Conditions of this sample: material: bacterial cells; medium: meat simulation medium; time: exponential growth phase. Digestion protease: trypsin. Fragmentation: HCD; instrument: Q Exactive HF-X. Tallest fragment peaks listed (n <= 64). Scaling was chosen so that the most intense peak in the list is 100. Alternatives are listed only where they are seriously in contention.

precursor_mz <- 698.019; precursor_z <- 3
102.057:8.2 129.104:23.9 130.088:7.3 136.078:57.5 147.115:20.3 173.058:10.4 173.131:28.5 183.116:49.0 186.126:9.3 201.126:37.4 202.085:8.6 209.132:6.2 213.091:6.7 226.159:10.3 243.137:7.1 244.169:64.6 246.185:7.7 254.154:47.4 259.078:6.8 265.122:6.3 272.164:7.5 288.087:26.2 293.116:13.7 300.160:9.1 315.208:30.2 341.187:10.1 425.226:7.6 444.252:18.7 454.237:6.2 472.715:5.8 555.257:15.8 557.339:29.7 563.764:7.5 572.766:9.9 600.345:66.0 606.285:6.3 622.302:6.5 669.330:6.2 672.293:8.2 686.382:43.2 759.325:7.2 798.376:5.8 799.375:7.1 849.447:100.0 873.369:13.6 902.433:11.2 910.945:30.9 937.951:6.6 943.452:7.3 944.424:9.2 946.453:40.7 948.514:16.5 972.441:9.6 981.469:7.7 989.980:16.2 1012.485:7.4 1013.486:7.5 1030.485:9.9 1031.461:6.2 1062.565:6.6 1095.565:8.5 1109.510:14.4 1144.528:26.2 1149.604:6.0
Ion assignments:
  147.12 y_1
  244.17 y_2
  315.21 y_3
  444.25 y_4
  557.34 y_5
  686.38 y_6
  849.45 y_7
  425.23 y_7 2+
  948.51 y_8
  1062.57 y_9
  1149.60 y_10
  910.95 y_16 2+
  989.98 y_18 2+
  201.13 b_2
  272.16 b_3
  943.45 b_9
  1030.49 b_10
  1144.53 b_11
  572.77 b_11 2+
  622.30 b_12 2+
  129.10 y_1-H2O
  130.09 y_1-NH3
  226.16 y_2-H2O
  902.43 y_16-NH3 2+
  937.95 y_17-NH3 2+
  981.47 y_18-NH3 2+
  183.12 b_2-H2O
  254.15 b_3-H2O
  563.76 b_11-H2O 2+
  173.13 a_2
  202.09 int. SN
  213.09 int. PD
  243.14 int. EI
  265.12 int. YE-CO
  293.12 int. YE
  341.19 int. PDK
  672.29 int. PDKDSE
  102.06 imm(E)
  136.08 imm(Y)
Matches:
1. ISAPDKDSESNVYEIEAPK (confidence 99%)
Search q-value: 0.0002 | Measured neutral mass: 2091.035 Da